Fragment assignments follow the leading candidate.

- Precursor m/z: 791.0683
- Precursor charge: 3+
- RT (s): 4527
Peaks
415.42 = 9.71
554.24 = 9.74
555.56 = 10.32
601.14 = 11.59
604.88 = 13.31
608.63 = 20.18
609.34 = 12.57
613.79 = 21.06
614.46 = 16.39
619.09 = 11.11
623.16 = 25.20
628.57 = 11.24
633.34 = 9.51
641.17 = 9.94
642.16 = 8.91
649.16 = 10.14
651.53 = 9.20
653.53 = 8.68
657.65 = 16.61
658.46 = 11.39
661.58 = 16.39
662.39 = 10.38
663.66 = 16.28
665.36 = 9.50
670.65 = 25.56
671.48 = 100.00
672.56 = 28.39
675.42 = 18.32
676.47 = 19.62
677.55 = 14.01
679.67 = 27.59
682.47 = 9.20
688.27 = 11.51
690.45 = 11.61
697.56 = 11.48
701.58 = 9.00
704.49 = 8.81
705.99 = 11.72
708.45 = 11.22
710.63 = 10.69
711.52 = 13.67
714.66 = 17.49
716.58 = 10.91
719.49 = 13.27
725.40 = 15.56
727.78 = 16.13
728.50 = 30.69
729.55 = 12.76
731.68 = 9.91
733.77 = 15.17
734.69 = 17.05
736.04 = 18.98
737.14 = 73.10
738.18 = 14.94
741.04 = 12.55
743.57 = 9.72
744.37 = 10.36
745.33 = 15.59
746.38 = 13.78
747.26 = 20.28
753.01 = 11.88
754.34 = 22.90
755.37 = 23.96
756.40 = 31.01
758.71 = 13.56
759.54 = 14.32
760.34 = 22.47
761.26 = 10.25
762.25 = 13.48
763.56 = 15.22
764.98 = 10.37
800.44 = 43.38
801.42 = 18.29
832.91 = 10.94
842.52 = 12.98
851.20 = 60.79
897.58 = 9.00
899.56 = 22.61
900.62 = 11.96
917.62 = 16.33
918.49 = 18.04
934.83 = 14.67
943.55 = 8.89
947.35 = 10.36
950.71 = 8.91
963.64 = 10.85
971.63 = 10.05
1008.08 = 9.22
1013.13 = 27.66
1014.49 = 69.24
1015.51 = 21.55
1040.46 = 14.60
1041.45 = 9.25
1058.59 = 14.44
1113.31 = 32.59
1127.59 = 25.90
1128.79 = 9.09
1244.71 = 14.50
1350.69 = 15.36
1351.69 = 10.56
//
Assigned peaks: 671.48 is y6+; 800.44 is y7+; 1014.49 is y9+; 1127.59 is y10+; 657.65 is y11++; 609.34 is b5+; 1058.59 is b9+; 1244.71 is b10+; 679.67 is b11++; 737.14 is b12++; 851.20 is b14++; 963.64 is b16++; 1013.13 is b17++; 1113.31 is b19++; 899.56 is y8+ or b15++; 672.56 is y6+ isotope; 801.42 is y7+ isotope; 1015.51 is y9+ isotope
Matches:
1. TTLVH[Carbamidomethyl]TFNSWLDVEPQVAEK (prob. 0.45)
2. [Carbamidomethyl]-TTLVHTFNSWLDVEPQVAEK (prob. 0.20)
Same sequence; the site is what is uncertain.
Neutral mass: 2370.183 Da

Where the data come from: Organism(s): Drosophila melanogaster. Digestion protease: trypsin. The spectra come from LTQ Orbitrap Velos, and fragmentation was by CID. Fragment tolerance: 0.5 m/z.